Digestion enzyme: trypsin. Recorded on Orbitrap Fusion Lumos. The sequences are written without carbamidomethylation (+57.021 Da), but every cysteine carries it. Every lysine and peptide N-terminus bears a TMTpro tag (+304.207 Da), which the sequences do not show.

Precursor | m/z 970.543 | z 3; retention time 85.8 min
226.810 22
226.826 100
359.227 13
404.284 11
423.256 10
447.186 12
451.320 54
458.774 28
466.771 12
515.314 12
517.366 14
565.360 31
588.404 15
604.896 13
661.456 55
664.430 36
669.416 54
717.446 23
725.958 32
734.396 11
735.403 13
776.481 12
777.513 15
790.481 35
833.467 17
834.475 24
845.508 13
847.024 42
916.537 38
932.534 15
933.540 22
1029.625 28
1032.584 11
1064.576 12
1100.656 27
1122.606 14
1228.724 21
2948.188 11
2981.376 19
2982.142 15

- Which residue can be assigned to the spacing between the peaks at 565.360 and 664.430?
  The match is valine (V): gap 99.070, residue mass 99.068.

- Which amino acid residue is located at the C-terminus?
  That is lysine (K).

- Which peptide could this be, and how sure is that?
  - VLAEQALAQPTTDELM(ox)TLVNK: 99%

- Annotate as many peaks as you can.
  y1 451.320
b6 916.537
y3 664.430
y2 565.360
b7 1029.625
b8 1100.656
b4 717.446
b9 1228.724
y4 777.513
b3 588.404
b2 517.366
b5 845.508
b1 404.284

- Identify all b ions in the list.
  b1, b2, b3, b4, b5, b6, b7, b8 and b9.

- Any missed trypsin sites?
  Missed sites: 0.

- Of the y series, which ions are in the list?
  y1, y2, y3 and y4.